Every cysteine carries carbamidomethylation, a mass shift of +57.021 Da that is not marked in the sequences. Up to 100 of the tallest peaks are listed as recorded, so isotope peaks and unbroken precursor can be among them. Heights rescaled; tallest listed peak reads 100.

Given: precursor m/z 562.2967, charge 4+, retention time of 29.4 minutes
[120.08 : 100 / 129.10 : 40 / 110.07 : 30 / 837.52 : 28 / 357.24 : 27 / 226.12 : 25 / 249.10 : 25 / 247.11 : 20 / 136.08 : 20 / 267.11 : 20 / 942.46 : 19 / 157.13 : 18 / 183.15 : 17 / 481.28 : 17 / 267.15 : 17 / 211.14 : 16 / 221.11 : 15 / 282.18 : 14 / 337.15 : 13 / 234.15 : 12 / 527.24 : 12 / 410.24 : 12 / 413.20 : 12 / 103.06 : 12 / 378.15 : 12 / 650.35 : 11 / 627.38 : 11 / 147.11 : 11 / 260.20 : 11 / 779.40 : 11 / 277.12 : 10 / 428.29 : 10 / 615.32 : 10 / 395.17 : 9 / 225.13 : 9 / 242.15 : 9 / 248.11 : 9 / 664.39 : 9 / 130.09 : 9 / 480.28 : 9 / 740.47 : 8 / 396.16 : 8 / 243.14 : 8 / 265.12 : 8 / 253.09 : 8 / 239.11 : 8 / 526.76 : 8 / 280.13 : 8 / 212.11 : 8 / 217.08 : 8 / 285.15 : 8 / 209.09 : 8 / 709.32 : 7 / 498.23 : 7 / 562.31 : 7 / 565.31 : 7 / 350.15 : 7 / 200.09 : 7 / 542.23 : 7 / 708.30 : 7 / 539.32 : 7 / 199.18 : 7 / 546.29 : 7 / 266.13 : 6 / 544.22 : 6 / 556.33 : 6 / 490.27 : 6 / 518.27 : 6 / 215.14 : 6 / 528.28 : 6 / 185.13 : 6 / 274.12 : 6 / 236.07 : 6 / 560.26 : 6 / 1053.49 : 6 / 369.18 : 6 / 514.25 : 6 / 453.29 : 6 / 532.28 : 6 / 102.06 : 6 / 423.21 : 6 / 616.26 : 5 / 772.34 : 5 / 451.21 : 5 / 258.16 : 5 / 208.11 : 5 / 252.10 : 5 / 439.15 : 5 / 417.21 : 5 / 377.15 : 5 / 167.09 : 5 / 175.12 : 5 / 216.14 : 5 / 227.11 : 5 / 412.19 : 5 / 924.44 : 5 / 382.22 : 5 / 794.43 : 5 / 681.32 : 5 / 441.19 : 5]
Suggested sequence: FFQHETTFENKPLAQAPLK - 99%
Monoisotopic mass: 2245.1532 Da
Mass error: +2.0 ppm
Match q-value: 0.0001
Source protein: 5'-nucleotidase, cytosolic IB (NT5C1B, U3KMI7)
Residues: 497-515
Observed mass: 2245.158 Da
Order not fixed by the main ion series: F1-Q3, E5-K11, A14-Q15
Peak assignments:
147.11	y1
260.20	y2
357.24	y3
428.29	y4
627.38	y6
740.47	y7
837.52	y8
423.21	b3
560.26	b4
129.10	y1-H2O
130.09	y1-NH3
539.32	y5-NH3
772.34	b6-H2O
267.15	a2
395.17	int. QHE
410.24	int. PLAQ
413.20	int. FQH
481.28	int. PLAQA
102.06	Imm-E
110.07	Imm-H
120.08	Imm-F

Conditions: Organism of origin: Oryctolagus cuniculus cuniculus. Recorded for this sample: strain: paternal line R; material: spermatozoa. Digest: trypsin. The instrument in this experiment was TripleTOF 5600.